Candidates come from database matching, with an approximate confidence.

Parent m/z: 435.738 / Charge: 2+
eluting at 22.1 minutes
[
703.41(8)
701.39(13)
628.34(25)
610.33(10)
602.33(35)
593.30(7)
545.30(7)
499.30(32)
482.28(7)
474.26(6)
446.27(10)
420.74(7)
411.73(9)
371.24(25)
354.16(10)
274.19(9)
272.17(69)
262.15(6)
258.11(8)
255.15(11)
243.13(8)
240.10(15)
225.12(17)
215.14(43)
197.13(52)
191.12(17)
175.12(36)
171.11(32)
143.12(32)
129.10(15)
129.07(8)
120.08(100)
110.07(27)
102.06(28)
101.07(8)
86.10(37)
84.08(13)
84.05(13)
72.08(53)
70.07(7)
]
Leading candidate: ELEQVPR, near certain
Mods: none
Elemental formula: C37H63N11O13
Monoisotopic mass: 869.4607 Da
Intensity explained: 59%
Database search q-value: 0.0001
From protein: Polysaccharide chain length determinant N-terminal domain-containing protein (FRAAL6249, Q0RCF3)
Species: Frankia alni
Order not fixed by the main ion series: E1-L2
Labelled peaks: imm P 70.07, imm V 72.08, imm E-H2O 84.05, imm L/I 86.10, imm Q 101.07, a1 102.06, y1 175.12, int(VP) 197.13, a2 215.14, b2-H2O 225.12, int(EQ-H2O) 240.10, b2 243.13, y2-NH3 255.15, int(EQ) 258.11, y2 272.17, b3-H2O 354.16, y3 371.24, y4-NH3 482.28, y4 499.30, y5-H2O 610.33, y5 628.34
Likely co-fragmented peptide: VAVGAAEVR (2+, m/z 436.25): b2 171.11, y2 274.19, y4 474.26, y5 545.30, y6 602.33, y7 701.39

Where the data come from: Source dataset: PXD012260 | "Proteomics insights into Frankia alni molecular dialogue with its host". The biological material was derived from Frankia alni ACN14a. The proteins had been digested by trypsin. Measured on Q Exactive.